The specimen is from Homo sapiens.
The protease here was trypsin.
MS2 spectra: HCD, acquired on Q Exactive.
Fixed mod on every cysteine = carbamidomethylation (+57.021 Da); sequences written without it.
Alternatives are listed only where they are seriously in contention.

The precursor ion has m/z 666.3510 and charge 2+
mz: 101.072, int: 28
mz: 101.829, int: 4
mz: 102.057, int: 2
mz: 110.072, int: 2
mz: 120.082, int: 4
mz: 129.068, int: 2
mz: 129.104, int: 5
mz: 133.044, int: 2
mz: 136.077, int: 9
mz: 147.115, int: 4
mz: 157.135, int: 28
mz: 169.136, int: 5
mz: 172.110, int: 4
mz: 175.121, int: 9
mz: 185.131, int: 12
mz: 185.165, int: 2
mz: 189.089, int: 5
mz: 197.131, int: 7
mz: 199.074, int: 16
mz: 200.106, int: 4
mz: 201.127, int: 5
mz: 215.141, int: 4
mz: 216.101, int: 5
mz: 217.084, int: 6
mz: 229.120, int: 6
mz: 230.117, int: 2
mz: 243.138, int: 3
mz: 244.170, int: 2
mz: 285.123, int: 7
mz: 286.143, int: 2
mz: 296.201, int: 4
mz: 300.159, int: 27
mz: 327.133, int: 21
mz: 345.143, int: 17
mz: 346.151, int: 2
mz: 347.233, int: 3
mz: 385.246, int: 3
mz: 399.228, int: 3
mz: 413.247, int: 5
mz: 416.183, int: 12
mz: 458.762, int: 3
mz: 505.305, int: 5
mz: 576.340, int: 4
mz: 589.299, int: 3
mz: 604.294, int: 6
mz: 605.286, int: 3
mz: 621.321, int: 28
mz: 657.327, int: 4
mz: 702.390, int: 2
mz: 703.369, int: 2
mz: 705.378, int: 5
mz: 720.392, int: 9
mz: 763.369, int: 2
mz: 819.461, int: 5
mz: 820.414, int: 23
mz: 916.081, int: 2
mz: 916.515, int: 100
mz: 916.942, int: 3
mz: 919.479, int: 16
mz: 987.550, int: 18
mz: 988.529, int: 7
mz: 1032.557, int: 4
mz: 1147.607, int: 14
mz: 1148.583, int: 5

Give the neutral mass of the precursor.
1330.687 Da, i.e. (m/z − 1.00728) × 2.

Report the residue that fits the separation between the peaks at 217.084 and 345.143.
With a residue mass of 128.059, glutamine (Q) matches the gap of 128.059.

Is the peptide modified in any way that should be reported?
Nope.

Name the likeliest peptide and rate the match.
DTQAPVVPYWR
Match confidence: 99%

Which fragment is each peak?
175.121 y1+, 621.321 y4+, 720.392 y5+, 819.461 y6+, 916.515 y7+, 458.762 y7++, 987.550 y8+, 217.084 b2+, 345.143 b3+, 416.183 b4+, 604.294 y4-NH3+, 703.369 y5-NH3+, 199.074 b2-H2O+, 327.133 b3-H2O+, 189.089 a2+, 169.136 internal PV-CO, 172.110 internal QA-CO, 197.131 internal PV, 200.106 internal QA, 230.117 internal TQ, 296.201 internal PVV, 101.072 immonium Q, 136.077 immonium Y

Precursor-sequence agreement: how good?
Taking 666.3408 as the calculated m/z, the error equals +15.4 ppm.

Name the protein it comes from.
Nuclear pore complex protein Nup205 (NUP205, Q92621), residues 1798 to 1808.